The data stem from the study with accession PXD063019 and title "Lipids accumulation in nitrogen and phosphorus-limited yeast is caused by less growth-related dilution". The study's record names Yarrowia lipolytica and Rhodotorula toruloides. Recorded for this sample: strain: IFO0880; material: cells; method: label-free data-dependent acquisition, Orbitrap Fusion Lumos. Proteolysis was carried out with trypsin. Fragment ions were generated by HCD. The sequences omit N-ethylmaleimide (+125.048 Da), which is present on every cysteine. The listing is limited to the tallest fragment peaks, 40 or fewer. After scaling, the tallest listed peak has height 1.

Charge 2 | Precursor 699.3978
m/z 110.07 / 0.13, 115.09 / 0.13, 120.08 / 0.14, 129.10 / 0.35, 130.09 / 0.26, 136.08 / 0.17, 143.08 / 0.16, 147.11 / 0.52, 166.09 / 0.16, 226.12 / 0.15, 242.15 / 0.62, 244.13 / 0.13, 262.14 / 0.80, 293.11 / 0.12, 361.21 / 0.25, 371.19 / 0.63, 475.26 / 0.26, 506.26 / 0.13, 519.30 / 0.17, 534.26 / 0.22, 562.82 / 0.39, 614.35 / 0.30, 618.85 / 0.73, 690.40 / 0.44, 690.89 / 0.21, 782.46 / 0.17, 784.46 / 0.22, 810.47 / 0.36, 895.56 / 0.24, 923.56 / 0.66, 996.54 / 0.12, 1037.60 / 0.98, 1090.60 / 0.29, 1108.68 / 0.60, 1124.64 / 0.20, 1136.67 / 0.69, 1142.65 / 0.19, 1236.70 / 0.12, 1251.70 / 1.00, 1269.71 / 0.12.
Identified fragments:
y1: 147.11
y2: 262.14
y3: 361.21
y4: 475.26
y7: 784.46
y9: 1142.65
b2: 143.08
b5: 614.35
b7: 810.47
b8: 923.56
b9: 1037.60
b9++: 519.30
b10: 1136.67
b11: 1251.70
y1-H2O: 129.10
y1-NH3: 130.09
y2-H2O: 244.13
y9-H2O: 1124.64
y9-H2O++: 562.82
a2: 115.09
a8: 895.56
a10: 1108.68
precursor-H2O++: 690.40
precursor-NH3++: 690.89
Peptide call: AALW(ox)RPVINVDK - 0.75
Measured neutral mass: 1396.781 Da